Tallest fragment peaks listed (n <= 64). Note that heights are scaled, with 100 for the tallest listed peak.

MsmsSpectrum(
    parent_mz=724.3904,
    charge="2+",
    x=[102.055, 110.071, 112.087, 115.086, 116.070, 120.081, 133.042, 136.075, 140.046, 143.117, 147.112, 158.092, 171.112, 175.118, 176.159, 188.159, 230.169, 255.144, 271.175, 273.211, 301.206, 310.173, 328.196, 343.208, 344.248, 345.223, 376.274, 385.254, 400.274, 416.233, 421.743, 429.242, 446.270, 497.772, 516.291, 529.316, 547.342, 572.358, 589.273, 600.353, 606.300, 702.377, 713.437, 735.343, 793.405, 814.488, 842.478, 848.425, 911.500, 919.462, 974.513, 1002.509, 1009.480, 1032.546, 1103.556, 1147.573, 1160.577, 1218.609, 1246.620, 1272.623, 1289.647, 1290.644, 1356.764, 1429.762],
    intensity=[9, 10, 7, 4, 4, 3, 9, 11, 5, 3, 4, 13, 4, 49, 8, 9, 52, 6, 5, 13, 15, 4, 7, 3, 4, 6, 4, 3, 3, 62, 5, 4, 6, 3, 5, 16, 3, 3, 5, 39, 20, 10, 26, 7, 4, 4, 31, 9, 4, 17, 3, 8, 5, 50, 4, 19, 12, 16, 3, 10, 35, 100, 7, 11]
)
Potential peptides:
1) [TMT6plex]-ADLALEC[Carbamidomethyl]TGLR - 0.99
PTMs: a TMT 6/10/11-plex tag on the N-terminus and carbamidomethylation on C7 | Formula: C58[13C]4H107N16[15N]O20S | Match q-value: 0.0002 | Protein: Ferroptosis suppressor protein 1 (NEMVEDRAFT_v1g164994, A7S0N6)
What each peak is: 175.118 = y_1; 345.223 = y_3; 446.270 = y_4; 606.300 = y_5; 735.343 = y_6; 848.425 = y_7; 919.462 = y_8; 1032.546 = y_9; 1147.573 = y_10; 301.206 = b_1; 416.233 = b_2; 529.316 = b_3; 600.353 = b_4; 713.437 = b_5; 842.478 = b_6; 1002.509 = b_7; 1103.556 = b_8; 1160.577 = b_9; 158.092 = y_1-NH3; 271.175 = y_2-NH3; 328.196 = y_3-NH3; 429.242 = y_4-NH3; 589.273 = y_5-NH3; 273.211 = a_1; 572.358 = a_4; 814.488 = a_6; 974.513 = a_7; 143.117 = int(GL-CO); 171.112 = int(GL); 102.055 = imm. E; 112.087 = imm. R-NH3; 133.042 = imm. C(cam); 230.169 = whole tag

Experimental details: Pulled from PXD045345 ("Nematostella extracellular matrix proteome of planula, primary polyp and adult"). Source species: Nematostella vectensis. The sample: material: decellularized mesoglea (extracellular matrix). For digestion, trypsin was used. Acquisition was done on Q Exactive.